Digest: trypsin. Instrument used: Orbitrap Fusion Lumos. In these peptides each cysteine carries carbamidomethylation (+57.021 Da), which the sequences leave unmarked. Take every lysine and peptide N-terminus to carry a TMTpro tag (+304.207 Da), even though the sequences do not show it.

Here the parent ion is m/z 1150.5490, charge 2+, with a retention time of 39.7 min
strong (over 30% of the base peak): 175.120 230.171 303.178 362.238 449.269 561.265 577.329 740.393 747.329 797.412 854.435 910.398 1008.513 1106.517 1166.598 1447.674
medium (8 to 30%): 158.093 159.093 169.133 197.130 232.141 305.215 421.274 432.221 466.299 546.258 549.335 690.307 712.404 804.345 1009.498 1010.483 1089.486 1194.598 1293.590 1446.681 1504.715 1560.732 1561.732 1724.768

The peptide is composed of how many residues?
19 residues long.

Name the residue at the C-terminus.
R, arginine.

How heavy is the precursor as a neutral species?
Taking the proton mass 1.00728 off the m/z and then multiplying by 2 gives 2299.083 Da.

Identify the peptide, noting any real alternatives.
GSQYGGPGWPVYGEEEAGR (very high, 99%)

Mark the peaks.
y1-17 (158.093), Imm-W (159.093), int(PV-28) (169.133), y1 (175.120), int(PV) (197.130), y2 (232.141), y3 (303.178), intact tag (305.215), b1 (362.238), a2 (421.274), y4 (432.221), b2 (449.269), int(PVYGE) (546.258), a3 (549.335), y5 (561.265), b3 (577.329), y6 (690.307), b4 (740.393), y7 (747.329), b5 (797.412), b6 (854.435), y8 (910.398), b8 (1008.513), y10-17 (1089.486), y10 (1106.517), a9 (1166.598), b9 (1194.598), y13 (1446.681)